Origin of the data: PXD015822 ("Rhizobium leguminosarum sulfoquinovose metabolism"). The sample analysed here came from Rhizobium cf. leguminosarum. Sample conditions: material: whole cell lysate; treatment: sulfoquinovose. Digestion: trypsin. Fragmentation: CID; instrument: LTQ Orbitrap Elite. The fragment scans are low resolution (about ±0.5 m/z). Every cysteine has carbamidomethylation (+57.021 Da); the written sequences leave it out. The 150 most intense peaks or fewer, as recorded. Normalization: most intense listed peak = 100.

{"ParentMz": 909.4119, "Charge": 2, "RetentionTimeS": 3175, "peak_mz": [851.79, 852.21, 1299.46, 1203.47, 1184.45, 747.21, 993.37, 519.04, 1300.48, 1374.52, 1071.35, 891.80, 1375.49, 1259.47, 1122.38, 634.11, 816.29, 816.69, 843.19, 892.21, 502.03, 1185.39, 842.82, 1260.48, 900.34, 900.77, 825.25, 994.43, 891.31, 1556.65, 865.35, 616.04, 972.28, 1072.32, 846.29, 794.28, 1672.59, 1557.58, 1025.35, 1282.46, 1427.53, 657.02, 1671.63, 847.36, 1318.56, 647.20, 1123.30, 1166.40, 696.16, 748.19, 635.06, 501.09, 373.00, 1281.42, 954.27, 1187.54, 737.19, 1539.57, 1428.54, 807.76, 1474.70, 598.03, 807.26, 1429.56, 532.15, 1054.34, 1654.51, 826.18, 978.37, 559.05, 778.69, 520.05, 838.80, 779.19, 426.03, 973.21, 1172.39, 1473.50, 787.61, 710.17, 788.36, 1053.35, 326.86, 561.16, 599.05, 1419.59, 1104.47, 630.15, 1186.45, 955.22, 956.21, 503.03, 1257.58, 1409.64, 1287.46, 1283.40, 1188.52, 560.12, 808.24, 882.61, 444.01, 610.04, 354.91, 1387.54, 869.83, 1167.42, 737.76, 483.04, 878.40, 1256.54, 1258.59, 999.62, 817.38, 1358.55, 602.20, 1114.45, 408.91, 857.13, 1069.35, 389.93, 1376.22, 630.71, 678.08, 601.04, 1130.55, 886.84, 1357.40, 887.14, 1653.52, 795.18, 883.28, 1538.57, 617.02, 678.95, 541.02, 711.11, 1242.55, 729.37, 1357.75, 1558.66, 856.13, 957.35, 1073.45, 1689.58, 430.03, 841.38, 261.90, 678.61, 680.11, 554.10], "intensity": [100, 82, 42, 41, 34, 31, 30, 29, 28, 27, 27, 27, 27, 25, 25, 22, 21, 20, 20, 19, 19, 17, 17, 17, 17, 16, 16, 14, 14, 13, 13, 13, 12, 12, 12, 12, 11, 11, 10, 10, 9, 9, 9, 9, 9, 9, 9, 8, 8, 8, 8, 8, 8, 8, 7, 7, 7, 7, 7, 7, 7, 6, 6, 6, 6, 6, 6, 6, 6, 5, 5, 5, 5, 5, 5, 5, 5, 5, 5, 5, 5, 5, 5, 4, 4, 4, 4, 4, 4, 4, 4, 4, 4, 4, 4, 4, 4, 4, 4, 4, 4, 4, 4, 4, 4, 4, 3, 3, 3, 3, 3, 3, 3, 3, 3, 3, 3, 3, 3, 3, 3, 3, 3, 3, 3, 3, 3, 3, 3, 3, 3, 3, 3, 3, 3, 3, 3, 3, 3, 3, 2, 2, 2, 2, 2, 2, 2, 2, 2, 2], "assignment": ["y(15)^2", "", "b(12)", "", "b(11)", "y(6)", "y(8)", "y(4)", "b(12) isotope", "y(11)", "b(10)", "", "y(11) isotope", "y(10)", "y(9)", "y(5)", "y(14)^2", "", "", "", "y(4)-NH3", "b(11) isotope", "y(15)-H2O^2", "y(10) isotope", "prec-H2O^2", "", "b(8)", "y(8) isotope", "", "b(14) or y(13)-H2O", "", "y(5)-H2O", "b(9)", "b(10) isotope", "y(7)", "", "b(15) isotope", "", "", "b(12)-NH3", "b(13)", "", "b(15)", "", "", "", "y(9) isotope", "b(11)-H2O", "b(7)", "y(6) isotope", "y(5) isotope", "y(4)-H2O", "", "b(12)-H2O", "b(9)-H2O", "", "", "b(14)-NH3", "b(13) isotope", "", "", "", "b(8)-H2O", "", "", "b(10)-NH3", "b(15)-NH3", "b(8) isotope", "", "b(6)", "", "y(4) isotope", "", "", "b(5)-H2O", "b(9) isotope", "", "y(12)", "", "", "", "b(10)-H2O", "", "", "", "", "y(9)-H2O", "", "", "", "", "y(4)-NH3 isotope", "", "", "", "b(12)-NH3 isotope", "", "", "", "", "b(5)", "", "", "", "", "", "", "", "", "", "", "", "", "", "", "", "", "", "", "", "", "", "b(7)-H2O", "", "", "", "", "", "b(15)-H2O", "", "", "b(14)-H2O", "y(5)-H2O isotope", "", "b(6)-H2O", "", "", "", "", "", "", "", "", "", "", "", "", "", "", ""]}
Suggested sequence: N(+0.98)AGTVDHEFVLDQEDK
Assignment confidence: 98%
Modifications: deamidation on N1
Monoisotopic mass: 1816.8115 Da
Mass error: -1.3 ppm
Explained intensity: 58%
Bonds covered: 13 of 15
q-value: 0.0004
Measured neutral mass: 1816.809 Da